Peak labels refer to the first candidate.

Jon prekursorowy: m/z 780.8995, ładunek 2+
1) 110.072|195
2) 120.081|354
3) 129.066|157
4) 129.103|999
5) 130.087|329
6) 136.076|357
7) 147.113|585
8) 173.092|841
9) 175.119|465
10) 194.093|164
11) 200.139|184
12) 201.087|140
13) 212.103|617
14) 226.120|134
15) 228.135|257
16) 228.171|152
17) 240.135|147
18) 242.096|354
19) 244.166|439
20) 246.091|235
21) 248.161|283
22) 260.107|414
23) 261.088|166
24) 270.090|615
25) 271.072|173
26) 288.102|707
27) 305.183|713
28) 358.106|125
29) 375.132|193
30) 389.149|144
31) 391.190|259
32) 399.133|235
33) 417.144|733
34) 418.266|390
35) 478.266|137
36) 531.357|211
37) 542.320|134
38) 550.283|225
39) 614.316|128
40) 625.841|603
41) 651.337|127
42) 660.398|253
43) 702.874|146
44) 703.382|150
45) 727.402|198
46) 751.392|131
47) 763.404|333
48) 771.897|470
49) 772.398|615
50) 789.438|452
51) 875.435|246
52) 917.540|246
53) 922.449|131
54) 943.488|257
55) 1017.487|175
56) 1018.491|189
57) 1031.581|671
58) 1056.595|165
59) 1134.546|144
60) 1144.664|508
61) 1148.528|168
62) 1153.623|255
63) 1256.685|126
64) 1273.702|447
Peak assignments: 147.113 y1 +K, 248.161 y2 +T, 305.183 y3 +G, 418.266 y4 +L, 531.357 y5 +L, 660.398 y6 +E, 789.438 y7 +E, 917.540 y8 +K, 1031.581 y9 +N, 1144.664 y10 +I, 1273.702 y11 +E, 702.874 y12 2+ +M, 288.102 b2 +(+42.01)-NM, 417.144 b3 +E, 129.103 y1-H2O, 130.087 y1-NH3, 1256.685 y11-NH3, 270.090 b2-H2O, 399.133 b3-H2O, 129.066 a1, 260.107 a2, 389.149 a3, 771.897 precursor-H2O 2+, 200.139 int(IN-CO), 228.135 int(IN), 703.382 y12 2+ 13C, 772.398 precursor-H2O 2+ 13C
Candidate: (+42.01)-NMEINKEELLGTK
Match probability: 85%
Other candidates: something else (15%)
Calculated monoisotopic mass: 1559.7865 Da | Error: -1.3 ppm | Share of listed intensity explained: 54% | Bond coverage: 12 of 12 | From protein: Small ribosomal subunit protein mS35 (MRPS35, P82673) | Taxon: Homo sapiens | Neutral mass: 1559.784 Da | Stretches of unproven order: none

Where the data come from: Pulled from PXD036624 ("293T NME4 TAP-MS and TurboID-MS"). The sample under study is from Homo sapiens. Recorded for this sample: strain: HEK293T; material: cells; treatment: bait: NME4. Proteolytic enzyme: trypsin. Which instrument and fragmentation? Q Exactive HF and HCD.